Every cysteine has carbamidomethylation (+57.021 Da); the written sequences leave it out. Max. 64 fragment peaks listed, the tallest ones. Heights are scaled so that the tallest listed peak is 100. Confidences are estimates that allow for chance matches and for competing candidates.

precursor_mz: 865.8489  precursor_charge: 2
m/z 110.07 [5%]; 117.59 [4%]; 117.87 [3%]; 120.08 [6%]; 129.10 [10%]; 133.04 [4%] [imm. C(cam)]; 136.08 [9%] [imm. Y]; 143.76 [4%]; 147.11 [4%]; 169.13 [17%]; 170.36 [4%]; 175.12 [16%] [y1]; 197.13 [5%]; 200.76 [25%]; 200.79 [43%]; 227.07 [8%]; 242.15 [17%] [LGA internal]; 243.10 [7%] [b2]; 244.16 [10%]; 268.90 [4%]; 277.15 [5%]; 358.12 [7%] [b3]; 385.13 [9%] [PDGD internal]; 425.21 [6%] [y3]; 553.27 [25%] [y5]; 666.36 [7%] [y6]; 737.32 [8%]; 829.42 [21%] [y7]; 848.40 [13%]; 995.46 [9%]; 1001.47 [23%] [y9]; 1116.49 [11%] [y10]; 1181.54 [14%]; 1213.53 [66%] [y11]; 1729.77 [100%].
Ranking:
  [Acetyl]-AEDCPDGDYLGAYSR, 0.99
Modified residues: acetylation on the N-terminus
Monoisotopic mass: 1729.6890 Da
Error: -3.3 ppm
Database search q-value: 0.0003
Protein match: Titin (LOC724192, A0A7M7FXL2)
Location: 2-16
Protein's organism: Apis mellifera
Observed mass: 1729.683 Da

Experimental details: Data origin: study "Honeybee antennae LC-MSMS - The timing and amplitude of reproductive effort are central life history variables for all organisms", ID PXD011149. This sample is of Apis mellifera origin. enzyme=trypsin. The instrument in this experiment was Q Exactive.